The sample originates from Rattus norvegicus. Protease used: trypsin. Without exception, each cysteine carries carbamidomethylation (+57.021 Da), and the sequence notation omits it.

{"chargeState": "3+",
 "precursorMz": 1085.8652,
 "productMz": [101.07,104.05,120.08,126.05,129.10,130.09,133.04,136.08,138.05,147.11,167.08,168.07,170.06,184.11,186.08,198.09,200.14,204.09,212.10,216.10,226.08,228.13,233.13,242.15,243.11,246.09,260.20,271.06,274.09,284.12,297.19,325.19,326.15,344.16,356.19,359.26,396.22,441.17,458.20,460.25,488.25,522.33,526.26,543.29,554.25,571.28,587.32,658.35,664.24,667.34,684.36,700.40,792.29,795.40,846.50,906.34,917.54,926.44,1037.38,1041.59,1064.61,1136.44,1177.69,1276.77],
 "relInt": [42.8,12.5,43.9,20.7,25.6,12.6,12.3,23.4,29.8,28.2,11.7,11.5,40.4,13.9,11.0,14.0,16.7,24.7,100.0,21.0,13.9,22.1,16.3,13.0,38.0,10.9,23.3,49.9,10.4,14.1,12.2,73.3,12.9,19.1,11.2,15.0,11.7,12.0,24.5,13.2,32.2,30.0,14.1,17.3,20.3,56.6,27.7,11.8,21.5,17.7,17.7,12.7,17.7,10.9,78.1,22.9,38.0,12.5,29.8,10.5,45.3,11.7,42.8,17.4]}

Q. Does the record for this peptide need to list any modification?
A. Modifications to report: none.

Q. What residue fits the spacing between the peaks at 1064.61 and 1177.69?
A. Delta = 113.08; match: leucine or isoleucine (L/I) (residue mass 113.08).

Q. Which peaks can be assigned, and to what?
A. 212.10 (int(PN)); 846.50 (y7); 325.19 (int(PNI)); 571.28 (b5); 1064.61 (y9); 120.08 (F immonium); 1177.69 (y10); 101.07 (Q immonium); 917.54 (y8); 243.11 (int(QN)); 488.25 (int(PNIY)); 522.33 (y4); 147.11 (y1); 587.32 (int(PNIYV)); 129.10 (y1-H2O); 458.20 (b4); 136.08 (Y immonium); 260.20 (y2); 228.13 (int(NL)); 664.24 (int(PYGCGE)); 216.10 (b2); 554.25 (b5-NH3); 344.16 (b3); 667.34 (b6-NH3); 684.36 (b6); 1276.77 (y11); 543.29 (a5); 200.14 (int(NL-CO)); 359.26 (y3); 198.09 (b2-H2O); 184.11 (int(PN-CO)); 242.15 (int(IQ)); 326.15 (b3-H2O); 700.40 (int(PNIYVL)); 130.09 (y1-NH3); 104.05 (M immonium); 926.44 (b8-NH3); 133.04 (C(cam) immonium); 441.17 (b4-NH3); 396.22 (int(APNI)); 356.19 (int(QNL)); 246.09 (int(NM)); 795.40 (b7-NH3)

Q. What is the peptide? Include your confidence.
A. NTQNLIQMPYGCGEQNMVLFAPNIYVLK
Probability: 0.99

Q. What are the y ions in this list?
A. y1, y2, y3, y4, y7, y8, y9, y10 and y11.

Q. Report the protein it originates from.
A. Alpha-1-inhibitor 3 (A1i3, P14046), residues 964 to 991; it is shared, with other genes numbering 3.